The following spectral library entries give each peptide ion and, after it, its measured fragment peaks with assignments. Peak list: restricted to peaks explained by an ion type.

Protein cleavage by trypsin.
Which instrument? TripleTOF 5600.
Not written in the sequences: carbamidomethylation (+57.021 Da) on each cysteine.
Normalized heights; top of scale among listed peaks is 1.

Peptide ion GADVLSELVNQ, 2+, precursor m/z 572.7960
- (129.067, 0.12) <b(2)>
- (130.052, 0.11) <y(1)-17>
- (147.075, 0.22) <y(1)>
- (213.158, 0.10) <int VL>
- (217.081, 0.17) <int SE>
- (226.085, 0.18) <b(3)-18>
- (244.094, 1.00) <b(3)>
- (261.120, 0.66) <y(2)>
- (343.159, 0.33) <b(4)>
- (360.190, 0.08) <y(3)>
- (456.243, 0.38) <b(5)>
- (473.268, 0.12) <y(4)>
- (543.277, 0.08) <b(6)>
- (602.312, 0.08) <y(5)>
- (654.306, 0.12) <b(7)-18>
- (672.317, 0.10) <b(7)>
- (689.337, 0.14) <y(6)>
- (767.398, 0.11) <b(8)-18>
- (785.409, 0.30) <b(8)>
- (802.430, 0.10) <y(7)>
- (866.446, 0.08) <b(9)-18>
- (884.465, 0.10) <b(9)>
Probability: 99%

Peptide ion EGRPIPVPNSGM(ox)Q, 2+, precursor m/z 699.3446
- (212.102, 0.06) <int PN>
- (299.137, 0.09) <int PNS>
- (343.169, 0.08) <b(3)>
- (438.162, 0.11) <y(4)>
- (503.195, 0.17) <int PNSGM(ox)>
- (535.290, 0.14) <b(5)-18>
- (552.217, 0.09) <y(5)>
- (553.312, 0.18) <b(5)>
- (585.263, 0.19) <y(6)-64>
- (649.258, 0.84) <y(6)>
- (650.363, 0.09) <b(6)>
- (731.418, 0.21) <b(7)-18>
- (749.427, 1.00) <b(7)>
- (828.350, 0.08) <y(8)-17>
- (960.525, 0.19) <b(9)>
- (1029.539, 0.04) <b(10)-18>
- (1047.543, 0.09) <b(10)>
- (1104.589, 0.14) <b(11)>
- (1251.629, 0.09) <b(12)>
Probability: 99%